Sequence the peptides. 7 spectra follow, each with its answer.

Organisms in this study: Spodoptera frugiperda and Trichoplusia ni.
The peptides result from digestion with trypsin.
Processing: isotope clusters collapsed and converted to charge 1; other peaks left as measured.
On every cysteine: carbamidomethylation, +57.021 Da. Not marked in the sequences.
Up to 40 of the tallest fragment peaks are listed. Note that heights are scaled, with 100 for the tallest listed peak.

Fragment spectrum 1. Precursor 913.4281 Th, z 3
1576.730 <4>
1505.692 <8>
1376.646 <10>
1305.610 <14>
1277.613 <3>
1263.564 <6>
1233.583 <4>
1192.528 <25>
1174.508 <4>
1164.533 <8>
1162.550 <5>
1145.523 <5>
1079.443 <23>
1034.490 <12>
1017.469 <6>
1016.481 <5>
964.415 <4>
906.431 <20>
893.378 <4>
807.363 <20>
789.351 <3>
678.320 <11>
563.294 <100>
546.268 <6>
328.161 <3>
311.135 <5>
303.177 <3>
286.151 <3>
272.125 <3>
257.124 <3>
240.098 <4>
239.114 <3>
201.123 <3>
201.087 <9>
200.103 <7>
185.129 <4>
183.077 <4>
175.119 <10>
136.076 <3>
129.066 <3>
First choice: LSDNYYHADILAEAQQVEDPYQR - 99%
Calculated monoisotopic mass: 2737.2620 Da; Error: +0.2 ppm; Residues whose order the peaks leave open: L1-S2, D3-H7, P20-Y21
Annotation:
m/z 136.076: immonium Y
m/z 175.119: y1
m/z 183.077: internal AE-H2O
m/z 185.129: internal LA
m/z 200.103: internal AQ
m/z 201.087: internal AE
m/z 201.123: b2
m/z 257.124: internal QQ
m/z 272.125: internal AEA
m/z 286.151: y2-NH3
m/z 303.177: y2
m/z 328.161: internal AQQ
m/z 546.268: y4-NH3
m/z 563.294: y4
m/z 678.320: y5
m/z 789.351: y6-H2O
m/z 807.363: y6
m/z 893.378: b7
m/z 906.431: y7
m/z 964.415: b8
m/z 1016.481: y8-H2O
m/z 1017.469: y8-NH3
m/z 1034.490: y8
m/z 1079.443: b9
m/z 1145.523: y9-NH3
m/z 1162.550: y9
m/z 1164.533: a10
m/z 1174.508: b10-H2O
m/z 1192.528: b10
m/z 1233.583: y10
m/z 1277.613: a11
m/z 1305.610: b11
m/z 1376.646: b12
m/z 1505.692: b13
m/z 1576.730: b14

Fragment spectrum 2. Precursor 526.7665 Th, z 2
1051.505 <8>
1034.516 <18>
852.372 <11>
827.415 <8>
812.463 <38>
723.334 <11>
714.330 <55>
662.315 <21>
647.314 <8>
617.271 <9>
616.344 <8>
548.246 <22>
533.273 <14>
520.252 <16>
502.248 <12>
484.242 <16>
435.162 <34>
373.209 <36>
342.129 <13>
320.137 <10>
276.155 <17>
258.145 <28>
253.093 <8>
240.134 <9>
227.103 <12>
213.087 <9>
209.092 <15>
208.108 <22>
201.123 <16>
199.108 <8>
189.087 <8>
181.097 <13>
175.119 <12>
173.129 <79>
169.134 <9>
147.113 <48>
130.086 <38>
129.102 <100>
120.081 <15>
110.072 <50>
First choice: QPLPDEPEK - 99%
Calculated monoisotopic mass: 1051.5186 Da; Error: -0.1 ppm; Residues whose order the peaks leave open: Q1-P2, P4-D5
Annotation:
m/z 129.102: y1-H2O
m/z 130.086: y1-NH3
m/z 147.113: y1
m/z 208.108: b2-H2O
m/z 209.092: b2-NH3
m/z 258.145: y2-H2O
m/z 276.155: y2
m/z 342.129: internal PDE
m/z 373.209: y3
m/z 484.242: y4-H2O
m/z 502.248: y4
m/z 533.273: b5-H2O
m/z 662.315: b6-H2O
m/z 714.330: y6
m/z 827.415: y7

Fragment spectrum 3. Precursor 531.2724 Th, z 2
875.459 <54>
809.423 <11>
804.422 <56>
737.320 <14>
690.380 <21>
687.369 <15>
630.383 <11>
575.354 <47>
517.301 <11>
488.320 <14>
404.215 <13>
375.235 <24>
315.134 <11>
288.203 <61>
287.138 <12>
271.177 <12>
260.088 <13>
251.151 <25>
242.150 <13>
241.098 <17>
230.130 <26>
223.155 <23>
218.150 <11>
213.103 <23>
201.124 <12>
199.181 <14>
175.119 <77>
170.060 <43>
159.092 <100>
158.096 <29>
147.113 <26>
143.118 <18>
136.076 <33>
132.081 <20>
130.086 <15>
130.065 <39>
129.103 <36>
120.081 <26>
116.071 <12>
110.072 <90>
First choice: WANDSISLR - 99%
Calculated monoisotopic mass: 1060.5302 Da; Error: +0.1 ppm; Residues whose order the peaks leave open: none
Annotation:
m/z 159.092: immonium W
m/z 175.119: y1
m/z 201.124: internal SI
m/z 230.130: a2
m/z 271.177: y2-NH3
m/z 288.203: y2
m/z 375.235: y3
m/z 488.320: y4
m/z 575.354: y5
m/z 690.380: y6
m/z 804.422: y7
m/z 875.459: y8

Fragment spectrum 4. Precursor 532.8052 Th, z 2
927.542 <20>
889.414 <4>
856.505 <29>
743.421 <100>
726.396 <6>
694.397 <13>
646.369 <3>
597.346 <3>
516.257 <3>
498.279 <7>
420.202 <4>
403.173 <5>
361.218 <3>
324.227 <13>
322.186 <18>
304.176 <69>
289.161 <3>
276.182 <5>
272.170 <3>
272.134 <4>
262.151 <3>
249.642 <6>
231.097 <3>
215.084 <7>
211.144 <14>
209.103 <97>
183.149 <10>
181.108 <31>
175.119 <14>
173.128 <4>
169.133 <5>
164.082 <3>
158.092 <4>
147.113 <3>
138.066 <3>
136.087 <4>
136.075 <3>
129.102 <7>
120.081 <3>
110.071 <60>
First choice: HAIPIIMGGR - 99%
Calculated monoisotopic mass: 1063.5961 Da; Error: -0.2 ppm; Residues whose order the peaks leave open: none
Annotation:
m/z 110.071: immonium H
m/z 158.092: y1-NH3
m/z 175.119: y1
m/z 181.108: a2
m/z 183.149: internal IP-CO
m/z 209.103: b2
m/z 211.144: internal IP
m/z 272.134: y3-NH3
m/z 289.161: y3
m/z 304.176: b3-H2O
m/z 322.186: b3
m/z 324.227: internal IPI
m/z 403.173: y4-NH3
m/z 420.202: y4
m/z 516.257: y5-NH3
m/z 646.369: y6
m/z 726.396: y7-NH3
m/z 743.421: y7
m/z 856.505: y8
m/z 927.542: y9

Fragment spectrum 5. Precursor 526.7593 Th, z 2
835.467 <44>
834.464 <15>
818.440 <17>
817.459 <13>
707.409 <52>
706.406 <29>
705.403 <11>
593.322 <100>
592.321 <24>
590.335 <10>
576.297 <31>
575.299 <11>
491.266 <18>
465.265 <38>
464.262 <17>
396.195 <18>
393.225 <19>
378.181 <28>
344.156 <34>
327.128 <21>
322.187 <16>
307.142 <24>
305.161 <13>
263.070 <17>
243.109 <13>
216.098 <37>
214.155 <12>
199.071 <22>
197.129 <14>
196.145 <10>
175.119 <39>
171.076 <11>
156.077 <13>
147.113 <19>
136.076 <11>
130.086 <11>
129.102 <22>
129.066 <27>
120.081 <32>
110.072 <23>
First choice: M(+15.99)DSLVIACK - 90%
Calculated monoisotopic mass: 1051.5042 Da; Error: -0.1 ppm; Residues whose order the peaks leave open: M1-D2, S3-L4
Annotation:
m/z 129.102: y1-H2O
m/z 130.086: y1-NH3
m/z 147.113: y1
m/z 199.071: b2-CH4SO
m/z 263.070: b2
m/z 307.142: y2
m/z 378.181: y3
m/z 491.266: y4
m/z 590.335: y5

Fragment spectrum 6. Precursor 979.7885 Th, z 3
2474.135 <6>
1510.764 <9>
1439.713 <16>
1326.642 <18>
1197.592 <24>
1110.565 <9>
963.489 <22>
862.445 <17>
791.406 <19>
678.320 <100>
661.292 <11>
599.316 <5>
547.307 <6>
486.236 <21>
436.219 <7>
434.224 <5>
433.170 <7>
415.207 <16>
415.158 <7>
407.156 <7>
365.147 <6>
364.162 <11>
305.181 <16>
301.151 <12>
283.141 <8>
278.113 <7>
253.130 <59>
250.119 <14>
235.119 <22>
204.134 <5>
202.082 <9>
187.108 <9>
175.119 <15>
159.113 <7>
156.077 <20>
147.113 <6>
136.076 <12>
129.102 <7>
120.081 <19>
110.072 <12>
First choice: VSNYSGFDIFCHALESFTAIPYNER - 99%
Calculated monoisotopic mass: 2936.3439 Da; Error: -0.1 ppm; Residues whose order the peaks leave open: V1-S2, S5-H12, P21-E24
Annotation:
m/z 110.072: immonium H
m/z 120.081: immonium F
m/z 136.076: immonium Y
m/z 159.113: a2
m/z 175.119: y1
m/z 187.108: b2
m/z 202.082: internal SN
m/z 250.119: internal NY-CO
m/z 278.113: internal NY
m/z 283.141: b3-H2O
m/z 301.151: b3
m/z 365.147: internal SNY
m/z 407.156: internal YNE
m/z 661.292: y5-NH3
m/z 678.320: y5
m/z 791.406: y6
m/z 862.445: y7
m/z 963.489: y8
m/z 1110.565: y9
m/z 1197.592: y10
m/z 1326.642: y11
m/z 1439.713: y12
m/z 1510.764: y13
m/z 2474.135: y21

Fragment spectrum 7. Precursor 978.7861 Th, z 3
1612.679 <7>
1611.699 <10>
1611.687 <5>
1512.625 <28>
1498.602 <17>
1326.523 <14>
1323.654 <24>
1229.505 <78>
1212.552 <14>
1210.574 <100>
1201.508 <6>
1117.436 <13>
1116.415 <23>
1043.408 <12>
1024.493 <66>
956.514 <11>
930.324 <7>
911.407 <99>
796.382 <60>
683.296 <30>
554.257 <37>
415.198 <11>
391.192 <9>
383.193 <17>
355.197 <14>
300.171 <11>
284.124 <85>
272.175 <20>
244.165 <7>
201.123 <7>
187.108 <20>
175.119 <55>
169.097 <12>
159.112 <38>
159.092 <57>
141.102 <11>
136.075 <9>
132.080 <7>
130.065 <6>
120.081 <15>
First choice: SVDNGFDEHDIPADVIWLDIEYTDR - 99%
Calculated monoisotopic mass: 2933.3355 Da; Error: +0.3 ppm; Residues whose order the peaks leave open: S1-V2, D3-D10, P12-D14, T23-D24
Annotation:
m/z 120.081: immonium F
m/z 136.075: immonium Y
m/z 159.092: immonium W
m/z 159.112: a2
m/z 169.097: b2-H2O
m/z 175.119: y1
m/z 187.108: b2
m/z 272.175: internal IW-CO
m/z 284.124: b3-H2O
m/z 300.171: internal IW
m/z 383.193: internal PADV
m/z 391.192: y3
m/z 415.198: internal WLD
m/z 554.257: y4
m/z 683.296: y5
m/z 796.382: y6
m/z 911.407: y7
m/z 1024.493: y8
m/z 1116.415: b10
m/z 1201.508: a11
m/z 1210.574: y9
m/z 1229.505: b11
m/z 1323.654: y10
m/z 1512.625: b14
m/z 1611.687: b15
m/z 1612.679: b15 isotope